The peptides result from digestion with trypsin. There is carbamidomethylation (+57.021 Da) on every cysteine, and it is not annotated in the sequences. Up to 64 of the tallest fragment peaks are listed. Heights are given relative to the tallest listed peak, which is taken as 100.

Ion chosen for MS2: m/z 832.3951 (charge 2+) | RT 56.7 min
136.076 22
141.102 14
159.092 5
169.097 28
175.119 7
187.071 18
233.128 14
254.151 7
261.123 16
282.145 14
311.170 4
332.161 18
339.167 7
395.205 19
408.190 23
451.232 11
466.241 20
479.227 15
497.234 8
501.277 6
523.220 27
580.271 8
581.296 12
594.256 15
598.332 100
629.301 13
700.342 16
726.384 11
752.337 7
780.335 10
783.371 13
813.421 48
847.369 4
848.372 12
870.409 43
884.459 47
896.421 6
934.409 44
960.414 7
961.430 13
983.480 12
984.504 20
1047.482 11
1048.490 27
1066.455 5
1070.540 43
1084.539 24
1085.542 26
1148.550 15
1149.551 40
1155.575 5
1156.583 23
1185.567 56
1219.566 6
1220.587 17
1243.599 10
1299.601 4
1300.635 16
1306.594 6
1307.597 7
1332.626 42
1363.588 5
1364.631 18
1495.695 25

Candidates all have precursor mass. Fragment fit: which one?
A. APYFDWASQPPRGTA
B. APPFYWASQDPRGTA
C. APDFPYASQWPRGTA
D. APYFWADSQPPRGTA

Answer: A

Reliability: firm
Explained peaks: imm Y = 136.076 | a2 = 141.102 | imm W = 159.092 | b2 = 169.097 | int(PY-CO) = 233.128 | int(PY) = 261.123 | b3 = 332.161 | int(PYF) = 408.190 | a4 = 451.232 | b4 = 479.227 | y5 = 501.277 | int(PYFD) = 523.220 | y6-NH3 = 581.296 | b5 = 594.256 | y6 = 598.332 | y7 = 726.384 | a6 = 752.337 | b6 = 780.335 | y8 = 813.421 | y9 = 884.459 | b9 = 1066.455 | y10 = 1070.540 | y11 = 1185.567 | y12 = 1332.626 | y13 = 1495.695